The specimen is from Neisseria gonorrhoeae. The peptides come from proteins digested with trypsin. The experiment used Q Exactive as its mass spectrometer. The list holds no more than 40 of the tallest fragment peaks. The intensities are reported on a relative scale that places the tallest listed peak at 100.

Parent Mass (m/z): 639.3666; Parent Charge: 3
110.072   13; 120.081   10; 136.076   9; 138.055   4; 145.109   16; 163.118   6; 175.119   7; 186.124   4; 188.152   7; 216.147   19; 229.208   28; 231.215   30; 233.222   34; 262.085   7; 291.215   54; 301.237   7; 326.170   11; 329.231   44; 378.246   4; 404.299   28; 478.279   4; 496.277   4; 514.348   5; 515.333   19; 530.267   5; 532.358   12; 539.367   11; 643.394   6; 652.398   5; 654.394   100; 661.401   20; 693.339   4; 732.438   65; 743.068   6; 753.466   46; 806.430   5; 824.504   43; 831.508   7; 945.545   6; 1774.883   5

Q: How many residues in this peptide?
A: Residue count: 15.

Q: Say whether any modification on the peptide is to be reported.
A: Yes, it bears an iTRAQ 4-plex tag on the N-terminus, oxidation on M8 and an iTRAQ 4-plex tag on K15.

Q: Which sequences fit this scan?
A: [iTRAQ4plex]-AIPIDVAM[Oxidation]NVAEQLK[iTRAQ4plex] (firm)

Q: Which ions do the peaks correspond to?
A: 145.11 = whole tag; 188.15 = a1; 216.15 = b1; 262.09 = int M[Oxidation]N; 291.22 = y1; 301.24 = a2; 326.17 = int PID; 329.23 = b2; 404.30 = y2; 496.28 = int PIDVA; 514.35 = y3-H2O; 515.33 = y3-NH3; 532.36 = y3; 539.37 = b4; 643.39 = y4-H2O; 654.39 = b5; 661.40 = y4; 732.44 = y5; 753.47 = b6; 824.50 = b7; 831.51 = y6; 945.55 = y7

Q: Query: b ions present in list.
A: b1, b2, b4, b5, b6 and b7.

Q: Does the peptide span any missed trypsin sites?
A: No missed cleavages.

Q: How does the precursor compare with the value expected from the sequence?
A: Compared with the calculated m/z (639.3637), the error amounts to +4.6 ppm.